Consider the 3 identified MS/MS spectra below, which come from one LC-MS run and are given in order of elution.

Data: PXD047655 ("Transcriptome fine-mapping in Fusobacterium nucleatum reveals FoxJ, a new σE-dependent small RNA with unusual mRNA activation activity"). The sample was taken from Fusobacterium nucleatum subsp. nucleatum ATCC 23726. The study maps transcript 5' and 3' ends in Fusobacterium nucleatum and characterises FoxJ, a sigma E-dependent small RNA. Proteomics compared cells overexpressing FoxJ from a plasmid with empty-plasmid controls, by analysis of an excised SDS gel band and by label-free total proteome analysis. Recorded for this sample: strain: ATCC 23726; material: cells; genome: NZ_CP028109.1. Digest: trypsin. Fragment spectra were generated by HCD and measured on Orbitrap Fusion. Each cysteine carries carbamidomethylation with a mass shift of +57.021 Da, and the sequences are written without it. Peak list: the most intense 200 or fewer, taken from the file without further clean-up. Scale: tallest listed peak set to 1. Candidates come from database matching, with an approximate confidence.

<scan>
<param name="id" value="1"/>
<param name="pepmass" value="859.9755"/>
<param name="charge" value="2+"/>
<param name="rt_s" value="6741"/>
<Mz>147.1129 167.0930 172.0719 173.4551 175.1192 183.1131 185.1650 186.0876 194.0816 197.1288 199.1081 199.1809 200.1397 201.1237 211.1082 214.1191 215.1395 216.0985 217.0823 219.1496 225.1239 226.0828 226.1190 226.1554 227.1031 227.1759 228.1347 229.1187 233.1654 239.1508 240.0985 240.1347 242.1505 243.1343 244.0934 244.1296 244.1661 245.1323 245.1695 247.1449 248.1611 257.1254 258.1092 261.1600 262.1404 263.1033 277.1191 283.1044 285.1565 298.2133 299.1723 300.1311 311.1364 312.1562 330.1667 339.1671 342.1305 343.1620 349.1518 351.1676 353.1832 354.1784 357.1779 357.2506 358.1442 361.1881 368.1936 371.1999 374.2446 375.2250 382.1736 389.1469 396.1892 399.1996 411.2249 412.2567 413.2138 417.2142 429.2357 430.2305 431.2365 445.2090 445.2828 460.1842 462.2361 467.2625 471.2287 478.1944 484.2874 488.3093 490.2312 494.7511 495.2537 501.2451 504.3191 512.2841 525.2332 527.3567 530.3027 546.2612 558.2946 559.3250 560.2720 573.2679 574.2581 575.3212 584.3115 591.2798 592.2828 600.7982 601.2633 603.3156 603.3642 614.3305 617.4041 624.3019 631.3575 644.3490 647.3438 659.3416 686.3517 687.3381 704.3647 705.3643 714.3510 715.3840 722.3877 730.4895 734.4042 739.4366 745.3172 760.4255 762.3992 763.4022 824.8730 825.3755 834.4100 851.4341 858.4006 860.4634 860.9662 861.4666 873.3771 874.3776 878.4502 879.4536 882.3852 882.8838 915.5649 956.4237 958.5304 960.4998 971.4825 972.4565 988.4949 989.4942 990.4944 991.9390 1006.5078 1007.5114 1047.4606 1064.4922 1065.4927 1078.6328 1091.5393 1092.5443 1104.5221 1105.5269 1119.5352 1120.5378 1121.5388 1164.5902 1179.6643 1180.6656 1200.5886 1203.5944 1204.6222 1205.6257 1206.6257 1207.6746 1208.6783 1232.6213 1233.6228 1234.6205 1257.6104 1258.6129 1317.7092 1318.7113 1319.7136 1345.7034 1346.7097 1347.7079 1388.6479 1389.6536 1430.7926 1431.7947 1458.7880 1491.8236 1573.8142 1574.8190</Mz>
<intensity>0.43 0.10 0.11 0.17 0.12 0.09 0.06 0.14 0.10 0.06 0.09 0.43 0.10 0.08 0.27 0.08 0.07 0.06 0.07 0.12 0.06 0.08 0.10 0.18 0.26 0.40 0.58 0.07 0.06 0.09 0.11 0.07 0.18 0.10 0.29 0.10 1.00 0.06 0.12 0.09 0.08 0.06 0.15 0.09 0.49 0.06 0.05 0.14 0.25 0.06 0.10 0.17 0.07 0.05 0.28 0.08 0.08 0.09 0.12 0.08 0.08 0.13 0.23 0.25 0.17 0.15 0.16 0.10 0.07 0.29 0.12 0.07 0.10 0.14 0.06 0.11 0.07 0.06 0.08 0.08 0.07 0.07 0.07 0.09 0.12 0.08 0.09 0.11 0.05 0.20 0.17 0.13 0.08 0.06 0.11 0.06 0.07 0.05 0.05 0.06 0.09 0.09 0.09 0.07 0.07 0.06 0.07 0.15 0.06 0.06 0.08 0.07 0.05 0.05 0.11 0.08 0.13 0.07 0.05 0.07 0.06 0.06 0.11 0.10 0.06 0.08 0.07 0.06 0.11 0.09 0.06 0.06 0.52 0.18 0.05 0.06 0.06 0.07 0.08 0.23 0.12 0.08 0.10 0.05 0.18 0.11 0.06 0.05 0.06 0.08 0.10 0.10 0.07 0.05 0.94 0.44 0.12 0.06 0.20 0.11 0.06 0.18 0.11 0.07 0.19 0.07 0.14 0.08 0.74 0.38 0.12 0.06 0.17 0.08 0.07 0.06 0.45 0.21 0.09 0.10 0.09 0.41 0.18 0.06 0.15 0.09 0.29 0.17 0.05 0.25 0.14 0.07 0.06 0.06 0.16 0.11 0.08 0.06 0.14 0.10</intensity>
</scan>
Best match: VQGNIEYNALLFIPK
Estimated confidence: 0.99
Precursor error: -2.2 ppm; Protein match: Chaperone protein HtpG (htpG, Q8RGH4)
Peaks accounted for: 244.17 [y2], 228.13 [b2], 147.11 [y1], 211.11 [b2-NH3], 285.16 [b3], 357.25 [y3], 357.18 [int NIE], 226.16 [y2-H2O], 300.13 [int QGN], 399.20 [b4], 349.15 [int YNA], 245.17 [y2 isotope], 462.24 [int YNAL], 382.17 [b4-NH3], 412.26 [int NALL], 504.32 [y4], 478.19 [int EYNA], 617.40 [y5], 1207.67 [y10], 200.14 [a2], 299.17 [int NAL], 1208.68 [y10 isotope], 339.17 [int NIE-H2O], 624.30 [b6-NH3], 374.24 [int LLF], 413.21 [int QGNI], 1078.63 [y9], 445.28 [int ALLF], 298.21 [int ALL], 915.56 [y8], 512.28 [b5], 1491.82 [y13], 730.49 [y6], 484.29 [a5]

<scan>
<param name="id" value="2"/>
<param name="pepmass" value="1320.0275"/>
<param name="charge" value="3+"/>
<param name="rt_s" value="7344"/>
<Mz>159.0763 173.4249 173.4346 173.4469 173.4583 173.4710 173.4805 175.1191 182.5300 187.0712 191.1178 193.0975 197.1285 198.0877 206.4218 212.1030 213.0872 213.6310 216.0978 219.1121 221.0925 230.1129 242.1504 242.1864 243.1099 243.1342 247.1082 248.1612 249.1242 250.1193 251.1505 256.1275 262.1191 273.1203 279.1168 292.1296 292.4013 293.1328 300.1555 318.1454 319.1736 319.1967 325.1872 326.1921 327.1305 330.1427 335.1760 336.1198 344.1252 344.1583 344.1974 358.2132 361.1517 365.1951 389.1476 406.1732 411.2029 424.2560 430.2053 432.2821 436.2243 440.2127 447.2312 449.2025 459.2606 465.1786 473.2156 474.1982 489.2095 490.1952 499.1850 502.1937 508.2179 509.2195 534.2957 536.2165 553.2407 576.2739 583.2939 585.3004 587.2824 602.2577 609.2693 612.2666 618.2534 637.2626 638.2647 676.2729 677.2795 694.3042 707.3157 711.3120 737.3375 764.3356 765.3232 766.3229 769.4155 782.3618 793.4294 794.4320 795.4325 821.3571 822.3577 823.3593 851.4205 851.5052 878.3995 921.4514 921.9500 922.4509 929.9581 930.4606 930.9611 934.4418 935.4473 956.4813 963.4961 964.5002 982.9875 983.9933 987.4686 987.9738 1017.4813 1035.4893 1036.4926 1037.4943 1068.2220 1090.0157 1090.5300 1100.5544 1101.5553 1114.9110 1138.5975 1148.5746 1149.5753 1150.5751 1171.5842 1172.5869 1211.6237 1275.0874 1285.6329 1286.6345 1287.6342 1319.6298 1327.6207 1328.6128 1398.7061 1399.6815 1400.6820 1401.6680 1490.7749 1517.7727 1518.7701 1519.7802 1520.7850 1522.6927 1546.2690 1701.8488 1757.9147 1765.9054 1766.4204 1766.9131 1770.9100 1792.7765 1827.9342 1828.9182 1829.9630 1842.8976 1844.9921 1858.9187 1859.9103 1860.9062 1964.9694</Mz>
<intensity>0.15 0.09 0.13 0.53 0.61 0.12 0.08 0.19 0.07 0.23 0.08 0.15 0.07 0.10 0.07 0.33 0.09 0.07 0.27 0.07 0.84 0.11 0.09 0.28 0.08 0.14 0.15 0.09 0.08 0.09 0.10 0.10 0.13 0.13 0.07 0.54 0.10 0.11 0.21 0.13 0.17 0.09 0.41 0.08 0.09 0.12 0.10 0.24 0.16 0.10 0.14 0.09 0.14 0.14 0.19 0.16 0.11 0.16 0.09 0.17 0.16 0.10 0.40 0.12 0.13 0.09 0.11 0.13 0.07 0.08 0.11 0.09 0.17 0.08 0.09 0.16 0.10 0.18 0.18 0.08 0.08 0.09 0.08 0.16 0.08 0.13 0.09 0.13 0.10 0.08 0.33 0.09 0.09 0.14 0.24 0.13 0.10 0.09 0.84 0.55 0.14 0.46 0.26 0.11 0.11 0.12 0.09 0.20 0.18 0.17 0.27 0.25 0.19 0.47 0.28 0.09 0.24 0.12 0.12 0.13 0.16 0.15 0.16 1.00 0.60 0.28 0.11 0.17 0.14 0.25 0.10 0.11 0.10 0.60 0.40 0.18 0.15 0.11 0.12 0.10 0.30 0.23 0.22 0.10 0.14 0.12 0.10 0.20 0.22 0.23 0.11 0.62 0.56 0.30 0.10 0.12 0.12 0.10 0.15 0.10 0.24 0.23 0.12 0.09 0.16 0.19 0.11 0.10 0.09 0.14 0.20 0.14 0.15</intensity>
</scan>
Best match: DAIKPNLVQTLENTPVFIHGGPFANIAHGCNSILATK
Estimated confidence: 0.90
Precursor error: +0.9 ppm; Protein match: Formate--tetrahydrofolate ligase (fhs, Q8RHF4)
Peaks accounted for: 1517.77 [b29-H2O²⁺], 1100.55 [y10], 963.50 [y9], 1766.42 [y33²⁺ isotope], 187.07 [b2], 1766.91 [y33²⁺ 2nd isotope], 300.16 [b3], 432.28 [y4], 1827.93 [y18], 159.08 [a2], 1964.97 [y19], 1171.58 [y11], 982.99 [y19²⁺], 851.51 [b8], 1770.91 [y17], 964.50 [y9 isotope], 1172.59 [y11 isotope], 1829.96 [y34²⁺], 1765.91 [y33²⁺], 1398.71 [y13], 1101.56 [y10 isotope], 769.42 [b14²⁺], 319.20 [y3], 248.16 [y2]

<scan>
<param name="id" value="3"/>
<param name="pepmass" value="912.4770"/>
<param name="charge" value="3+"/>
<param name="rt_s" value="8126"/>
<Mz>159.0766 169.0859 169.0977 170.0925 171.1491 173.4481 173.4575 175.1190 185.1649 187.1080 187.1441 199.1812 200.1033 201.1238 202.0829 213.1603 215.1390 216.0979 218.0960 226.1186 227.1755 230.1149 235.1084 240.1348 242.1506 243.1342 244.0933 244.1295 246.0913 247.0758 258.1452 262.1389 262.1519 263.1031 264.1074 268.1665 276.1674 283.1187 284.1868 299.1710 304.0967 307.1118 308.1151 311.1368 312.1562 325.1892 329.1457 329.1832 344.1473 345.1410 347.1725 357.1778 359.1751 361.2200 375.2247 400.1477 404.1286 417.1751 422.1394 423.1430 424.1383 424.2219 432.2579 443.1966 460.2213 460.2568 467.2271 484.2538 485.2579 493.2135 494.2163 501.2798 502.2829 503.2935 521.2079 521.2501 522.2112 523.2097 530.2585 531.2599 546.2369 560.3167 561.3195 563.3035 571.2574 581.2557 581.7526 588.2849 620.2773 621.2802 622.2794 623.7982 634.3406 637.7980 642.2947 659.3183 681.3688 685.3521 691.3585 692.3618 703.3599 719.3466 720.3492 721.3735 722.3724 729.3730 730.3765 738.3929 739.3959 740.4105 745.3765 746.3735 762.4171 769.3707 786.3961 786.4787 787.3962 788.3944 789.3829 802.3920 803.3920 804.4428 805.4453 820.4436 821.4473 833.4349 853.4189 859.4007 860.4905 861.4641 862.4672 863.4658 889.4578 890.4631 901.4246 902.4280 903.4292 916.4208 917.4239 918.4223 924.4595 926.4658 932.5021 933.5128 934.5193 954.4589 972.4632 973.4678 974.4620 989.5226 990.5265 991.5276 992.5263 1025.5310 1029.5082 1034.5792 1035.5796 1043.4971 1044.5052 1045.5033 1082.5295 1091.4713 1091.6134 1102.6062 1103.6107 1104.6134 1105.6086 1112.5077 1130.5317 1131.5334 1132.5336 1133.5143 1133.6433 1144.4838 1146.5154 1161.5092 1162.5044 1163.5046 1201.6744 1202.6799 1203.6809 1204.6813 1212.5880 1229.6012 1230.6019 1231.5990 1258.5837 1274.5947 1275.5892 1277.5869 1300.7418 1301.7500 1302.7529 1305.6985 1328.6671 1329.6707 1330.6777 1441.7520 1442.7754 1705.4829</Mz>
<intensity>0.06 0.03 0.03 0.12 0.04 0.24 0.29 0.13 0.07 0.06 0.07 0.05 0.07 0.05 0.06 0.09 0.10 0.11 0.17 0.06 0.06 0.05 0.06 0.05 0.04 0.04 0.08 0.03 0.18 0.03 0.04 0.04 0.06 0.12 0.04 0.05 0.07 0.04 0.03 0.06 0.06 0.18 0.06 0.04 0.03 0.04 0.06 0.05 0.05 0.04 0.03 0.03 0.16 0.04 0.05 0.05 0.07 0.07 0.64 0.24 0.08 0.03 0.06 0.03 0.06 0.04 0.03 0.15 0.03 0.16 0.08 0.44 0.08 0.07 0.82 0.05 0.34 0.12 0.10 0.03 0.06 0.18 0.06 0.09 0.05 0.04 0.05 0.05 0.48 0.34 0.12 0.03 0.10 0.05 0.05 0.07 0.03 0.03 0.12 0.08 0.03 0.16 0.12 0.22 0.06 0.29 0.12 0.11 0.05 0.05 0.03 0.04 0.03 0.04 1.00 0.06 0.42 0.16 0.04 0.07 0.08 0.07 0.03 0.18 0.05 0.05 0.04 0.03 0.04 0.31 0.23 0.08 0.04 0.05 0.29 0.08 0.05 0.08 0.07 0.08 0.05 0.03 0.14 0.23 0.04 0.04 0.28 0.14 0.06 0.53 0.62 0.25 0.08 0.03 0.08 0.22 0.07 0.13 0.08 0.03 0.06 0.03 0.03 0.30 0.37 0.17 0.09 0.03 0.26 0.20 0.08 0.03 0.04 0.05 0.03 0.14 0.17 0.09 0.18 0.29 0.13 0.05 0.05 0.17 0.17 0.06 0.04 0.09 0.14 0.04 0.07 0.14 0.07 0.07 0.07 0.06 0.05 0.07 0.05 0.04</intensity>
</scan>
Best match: SNTNIFAQLIDDVNGVTLVSASTIDK
Estimated confidence: 0.90
Precursor error: +2.4 ppm; Protein match: Large ribosomal subunit protein uL18 (rplR, Q8RIH2)
Peaks accounted for: 990.53 [b9 isotope], 989.52 [b9], 1103.61 [b10 isotope], 1102.61 [b10], 972.46 [b9-NH3], 991.53 [b9 2nd isotope], 933.51 [y9], 721.37 [y7], 1034.58 [y10], 820.44 [y8], 1104.61 [b10 2nd isotope], 973.47 [b9-NH3 isotope], 530.26 [b5], 634.34 [y6], 1105.61 [b10 3rd isotope], 563.30 [y5], 992.53 [b9 3rd isotope], 659.32 [b6-H2O], 417.18 [b4], 1035.58 [y10 isotope], 722.37 [y7 isotope], 202.08 [b2], 400.15 [b4-NH3], 821.45 [y8 isotope], 375.22 [y3], 262.14 [y2], 1133.64 [y11], 934.52 [y9 isotope], 859.40 [b8-NH3], 703.36 [y7-H2O], 244.13 [y2-H2O], 531.26 [b5 isotope]